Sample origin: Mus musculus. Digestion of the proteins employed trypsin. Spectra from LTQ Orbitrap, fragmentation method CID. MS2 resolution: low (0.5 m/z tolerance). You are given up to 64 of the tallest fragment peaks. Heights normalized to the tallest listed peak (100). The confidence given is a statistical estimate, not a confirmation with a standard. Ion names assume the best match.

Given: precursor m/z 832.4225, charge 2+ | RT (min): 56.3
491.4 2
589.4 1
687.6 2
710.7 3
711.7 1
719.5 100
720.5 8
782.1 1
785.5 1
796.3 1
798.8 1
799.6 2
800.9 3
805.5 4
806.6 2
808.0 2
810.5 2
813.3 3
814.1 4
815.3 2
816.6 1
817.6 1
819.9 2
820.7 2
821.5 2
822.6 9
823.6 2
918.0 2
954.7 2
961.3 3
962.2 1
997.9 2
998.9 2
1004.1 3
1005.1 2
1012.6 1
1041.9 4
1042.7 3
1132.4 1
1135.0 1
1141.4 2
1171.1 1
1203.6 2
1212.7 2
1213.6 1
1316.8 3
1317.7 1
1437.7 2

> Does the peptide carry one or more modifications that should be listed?
Yes. Present: oxidation on M7.

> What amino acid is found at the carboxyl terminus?
Lysine [K].

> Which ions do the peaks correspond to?
719.5 y12++ | 1212.7 y10 | 1213.6 y10 isotope | 1316.8 b11 | 1317.7 b11 isotope

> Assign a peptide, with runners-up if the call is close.
LLPQAEM[+15.9949]FEQLSNK (0.99)

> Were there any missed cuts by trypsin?
No site was missed.